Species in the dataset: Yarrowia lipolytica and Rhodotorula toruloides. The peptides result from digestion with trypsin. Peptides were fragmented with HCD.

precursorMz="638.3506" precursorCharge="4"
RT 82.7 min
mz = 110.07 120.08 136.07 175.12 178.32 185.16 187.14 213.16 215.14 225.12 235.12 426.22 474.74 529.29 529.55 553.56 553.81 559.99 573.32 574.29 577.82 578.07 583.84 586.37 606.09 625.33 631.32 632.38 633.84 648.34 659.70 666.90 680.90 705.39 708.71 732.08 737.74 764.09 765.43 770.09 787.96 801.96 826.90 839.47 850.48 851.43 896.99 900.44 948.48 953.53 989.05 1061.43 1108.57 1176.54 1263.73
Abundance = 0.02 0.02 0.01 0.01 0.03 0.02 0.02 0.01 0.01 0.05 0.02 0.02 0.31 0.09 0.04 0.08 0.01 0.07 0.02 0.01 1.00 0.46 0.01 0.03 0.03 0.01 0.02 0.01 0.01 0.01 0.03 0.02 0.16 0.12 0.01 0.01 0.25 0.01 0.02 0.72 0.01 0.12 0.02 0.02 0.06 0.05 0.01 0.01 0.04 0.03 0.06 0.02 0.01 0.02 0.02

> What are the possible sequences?
[Acetyl]-SIPPHALDLLRPLHPPETTFTR
Match confidence: very strong

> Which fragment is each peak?
| m/z | ion |
|---|---|
| 110.07 | H immonium |
| 120.08 | F immonium |
| 175.12 | y1 |
| 215.14 | a2 |
| 225.12 | b2-H2O |
| 235.12 | int PH |
| 426.22 | y7++ |
| 474.74 | y8++ |
| 553.56 | y19++++ |
| 553.81 | y19++++ M+1 |
| 559.99 | y14+++ |
| 574.29 | b5 |
| 577.82 | y20++++ |
| 578.07 | y20++++ M+1 |
| 606.09 | y21++++ |
| 625.33 | y5 |
| 631.32 | int PPHALD |
| 648.34 | y11++ |
| 659.70 | y17+++ |
| 705.39 | y18+++ |
| 737.74 | y19+++ |
| 770.09 | y20+++ |
| 801.96 | b14++ |
| 839.47 | y14++ |
| 850.48 | b15++ |
| 851.43 | y7 |
| 896.99 | y15++ |
| 948.48 | y8 |
| 953.53 | y16++ |
| 989.05 | y17++ |